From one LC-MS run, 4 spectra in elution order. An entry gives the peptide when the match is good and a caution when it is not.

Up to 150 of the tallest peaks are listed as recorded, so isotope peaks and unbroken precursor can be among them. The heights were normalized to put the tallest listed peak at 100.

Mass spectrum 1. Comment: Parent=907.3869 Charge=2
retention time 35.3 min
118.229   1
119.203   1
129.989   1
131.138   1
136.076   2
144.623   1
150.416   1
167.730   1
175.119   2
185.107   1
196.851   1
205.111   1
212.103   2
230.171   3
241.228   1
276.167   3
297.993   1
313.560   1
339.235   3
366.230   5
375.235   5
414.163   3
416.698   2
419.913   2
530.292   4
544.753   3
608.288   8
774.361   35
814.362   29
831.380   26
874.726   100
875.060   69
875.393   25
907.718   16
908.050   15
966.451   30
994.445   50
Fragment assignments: no ion series assigned
Match: unknown

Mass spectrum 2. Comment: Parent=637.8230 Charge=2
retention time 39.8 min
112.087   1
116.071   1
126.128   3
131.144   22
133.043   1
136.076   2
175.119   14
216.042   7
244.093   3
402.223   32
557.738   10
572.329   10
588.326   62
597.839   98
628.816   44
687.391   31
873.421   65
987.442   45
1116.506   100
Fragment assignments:
175.12 → y1 +R
873.42 → y7
402.22 → b2 +(tmt)-GD
588.33 → b4 +SV
687.39 → b5 +V
987.44 → b7 +Y(ph)G
628.82 → prec-18^2
112.09 → Imm-R-17
136.08 → Imm-Y
216.04 → Imm-Y(ph)
126.13 → reporter
131.14 → reporter
Match: (tmt)-GDSVVY(ph)GLR
Estimated confidence: 0.90
Lower-ranked matches: none close
PTMs: a TMT 6/10/11-plex tag on the N-terminus and phosphorylation on Y6; Error: +3.4 ppm; From protein: Osteopontin (SPP1, P10451)

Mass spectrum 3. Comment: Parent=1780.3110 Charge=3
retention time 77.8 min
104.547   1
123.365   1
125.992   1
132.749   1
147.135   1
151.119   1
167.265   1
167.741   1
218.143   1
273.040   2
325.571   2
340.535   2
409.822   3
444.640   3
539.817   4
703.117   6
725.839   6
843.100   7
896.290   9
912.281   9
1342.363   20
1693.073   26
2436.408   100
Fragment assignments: no ion series assigned
Match: unidentified

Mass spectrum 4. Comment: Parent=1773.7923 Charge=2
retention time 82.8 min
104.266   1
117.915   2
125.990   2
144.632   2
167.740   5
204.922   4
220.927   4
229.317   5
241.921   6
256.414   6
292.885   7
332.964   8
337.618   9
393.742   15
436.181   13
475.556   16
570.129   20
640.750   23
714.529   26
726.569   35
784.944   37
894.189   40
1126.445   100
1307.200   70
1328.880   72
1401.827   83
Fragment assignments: no ion series assigned
Match: none found

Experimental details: Organism of origin: Homo sapiens. The study asks how KRAS G12C mutant lung cancer cell lines adapt their signaling after short-term treatment with the covalent KRAS G12C inhibitor ARS-1620. Phosphotyrosine peptides from untreated and treated cell lines were enriched, TMT-multiplexed and profiled to compare signaling between epithelial and mesenchymal subtypes. Proteolysis was carried out with trypsin. The instrument was Q Exactive.